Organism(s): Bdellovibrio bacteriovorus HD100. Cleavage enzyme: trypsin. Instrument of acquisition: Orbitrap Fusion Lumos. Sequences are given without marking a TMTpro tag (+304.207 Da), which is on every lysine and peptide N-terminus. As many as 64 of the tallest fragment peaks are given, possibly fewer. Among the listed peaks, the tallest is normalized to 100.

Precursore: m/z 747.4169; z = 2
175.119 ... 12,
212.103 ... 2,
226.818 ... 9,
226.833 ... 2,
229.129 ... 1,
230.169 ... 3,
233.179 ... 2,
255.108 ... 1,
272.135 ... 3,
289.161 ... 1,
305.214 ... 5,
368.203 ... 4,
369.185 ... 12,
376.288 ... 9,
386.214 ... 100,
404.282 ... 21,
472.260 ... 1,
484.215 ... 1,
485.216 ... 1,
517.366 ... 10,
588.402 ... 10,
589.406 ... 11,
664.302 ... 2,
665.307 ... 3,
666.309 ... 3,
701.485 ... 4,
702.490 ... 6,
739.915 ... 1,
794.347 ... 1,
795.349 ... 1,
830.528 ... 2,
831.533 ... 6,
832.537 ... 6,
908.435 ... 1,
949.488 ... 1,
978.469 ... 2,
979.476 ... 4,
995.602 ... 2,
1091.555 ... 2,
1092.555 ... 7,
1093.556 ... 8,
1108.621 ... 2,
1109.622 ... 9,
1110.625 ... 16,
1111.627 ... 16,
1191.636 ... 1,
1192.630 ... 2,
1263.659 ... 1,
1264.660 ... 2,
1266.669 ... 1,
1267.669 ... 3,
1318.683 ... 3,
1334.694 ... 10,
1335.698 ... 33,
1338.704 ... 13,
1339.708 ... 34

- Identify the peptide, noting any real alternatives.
  VIAIEYDPNR
P(correct): 99%

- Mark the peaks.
    175.119 y1
  289.161 y2
  386.214 y3
  664.302 y5
  404.282 b1
  517.366 b2
  588.402 b3
  701.485 b4
  830.528 b5
  1108.621 b7
  272.135 y2-NH3
  368.203 y3-H2O
  369.185 y3-NH3
  484.215 y4-NH3
  376.288 a1
  212.103 int(PN)
  305.214 intact tag

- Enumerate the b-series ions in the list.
  b1, b2, b3, b4, b5 and b7.

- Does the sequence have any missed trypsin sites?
  None.

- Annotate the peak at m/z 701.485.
  Assignment for m/z 701.485: b4, i.e. the first 4 residues (VIAI), charge 1+.